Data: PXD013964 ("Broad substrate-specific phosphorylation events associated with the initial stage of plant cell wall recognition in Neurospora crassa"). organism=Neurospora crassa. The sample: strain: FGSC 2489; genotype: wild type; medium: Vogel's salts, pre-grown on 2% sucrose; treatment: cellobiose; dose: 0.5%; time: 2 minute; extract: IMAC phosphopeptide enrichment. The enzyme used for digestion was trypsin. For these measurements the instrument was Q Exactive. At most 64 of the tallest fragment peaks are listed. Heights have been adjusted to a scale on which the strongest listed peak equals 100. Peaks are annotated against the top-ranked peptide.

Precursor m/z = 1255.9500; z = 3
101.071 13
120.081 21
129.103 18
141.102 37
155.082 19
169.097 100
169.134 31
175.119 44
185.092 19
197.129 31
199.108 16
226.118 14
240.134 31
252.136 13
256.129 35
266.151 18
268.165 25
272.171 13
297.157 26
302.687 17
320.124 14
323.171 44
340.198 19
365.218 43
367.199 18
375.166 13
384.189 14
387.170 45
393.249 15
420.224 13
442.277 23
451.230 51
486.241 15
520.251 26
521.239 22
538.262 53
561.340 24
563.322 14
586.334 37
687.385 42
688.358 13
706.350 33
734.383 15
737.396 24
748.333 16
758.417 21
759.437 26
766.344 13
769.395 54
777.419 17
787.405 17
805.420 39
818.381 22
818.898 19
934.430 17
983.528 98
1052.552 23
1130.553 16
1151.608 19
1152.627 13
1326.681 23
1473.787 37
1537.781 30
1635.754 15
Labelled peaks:
| m/z | ion |
|---|---|
| 983.528 | y10 |
| 769.395 | y16-H3PO4^2 |
| 538.262 | PGPAQS internal |
| 451.230 | PGPAQ internal |
| 387.170 | PAAM[Oxidation] internal |
| 323.171 | PGPA internal |
| 175.119 | y1 |
| 365.218 | PAPV internal |
| 687.385 | y7 |
| 586.334 | y6 |
| 256.129 | SPA internal |
| 240.134 | PAA internal |
| 1537.781 | y16-H3PO4 |
| 297.157 | PAQ internal |
| 268.165 | APV internal |
| 561.340 | PAPVPV internal |
| 442.277 | y4 |
| 1326.681 | b13 |
| 1052.552 | y11-H3PO4 |
| 818.381 | y16^2 |
| 120.081 | imm(F) |
| 758.417 | y8 |
| 1151.608 | y12-H3PO4 |
| 367.199 | PTPA internal |
| 266.151 | PAP internal |
| 934.430 | b9 |
| 748.333 | b7-H2O |
| 1130.553 | b11 |
| 486.241 | PAAM[Oxidation]V internal |
| 393.249 | PVPV internal |
| 1635.754 | y16 |
| 226.118 | GPA internal |
| 320.124 | b3 |
| 563.322 | PTPAPV internal |
| 384.189 | PAQS internal |
| 766.344 | b7 |
| 252.136 | PGP internal |
| 101.071 | imm(Q) |
Potential peptides:
1. FDGFTPTPAPVPVPGPAQSPAVPAAM[Oxidation]VS[Phospho]PQATGSGPIR (prob. 0.90)
Theoretical neutral mass: 3764.8273 Da; Matched intensity: 62%; Backbone bonds with an ion: 12 of 37; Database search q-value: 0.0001; Protein match: EF hand domain-containing protein (NCU09469, Q7SC12); Residues: 107-144; Residues the ladder does not order: F1-G3, F4-T7, P8-A9, P10-V11, P12-V13, P14-V22, P23-S28, P29-Q30, G33-S34, G35-I37